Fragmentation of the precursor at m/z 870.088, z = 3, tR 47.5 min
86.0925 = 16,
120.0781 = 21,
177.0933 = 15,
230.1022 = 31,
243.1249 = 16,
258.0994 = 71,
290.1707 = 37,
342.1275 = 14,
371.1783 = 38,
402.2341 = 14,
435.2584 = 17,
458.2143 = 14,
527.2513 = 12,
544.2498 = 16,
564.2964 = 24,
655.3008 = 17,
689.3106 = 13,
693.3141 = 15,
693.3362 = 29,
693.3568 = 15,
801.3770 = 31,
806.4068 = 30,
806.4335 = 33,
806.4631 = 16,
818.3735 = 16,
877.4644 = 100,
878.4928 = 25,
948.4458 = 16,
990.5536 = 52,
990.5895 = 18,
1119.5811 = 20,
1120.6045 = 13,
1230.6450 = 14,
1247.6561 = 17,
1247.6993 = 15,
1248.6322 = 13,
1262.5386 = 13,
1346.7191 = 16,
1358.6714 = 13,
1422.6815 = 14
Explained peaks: 693.3568 y5+ | 806.4335 y6+ +I | 877.4644 y7+ +A | 990.5536 y8+ +L | 1119.5811 y9+ +E | 1247.6561 y10+ +Q | 1346.7191 y11+ +V | 458.2143 b4+ | 801.3770 b7+ +SQQ | 948.4458 b8+ +F | 1262.5386 b11+ +QGE | 1230.6450 y10-NH3+ | 527.2513 b5-H2O+ | 655.3008 b6-H2O+ | 120.0781 imm F
Call: (cam)-AELSSQQFQGEVQELAIEEFLR
Confidence: outside chance, 35%
Neutral mass: 2607.242 Da

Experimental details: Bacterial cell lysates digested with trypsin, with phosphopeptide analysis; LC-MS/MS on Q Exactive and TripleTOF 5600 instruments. Experimental condition: organism: Helicobacter pylori. Proteolysis: trypsin.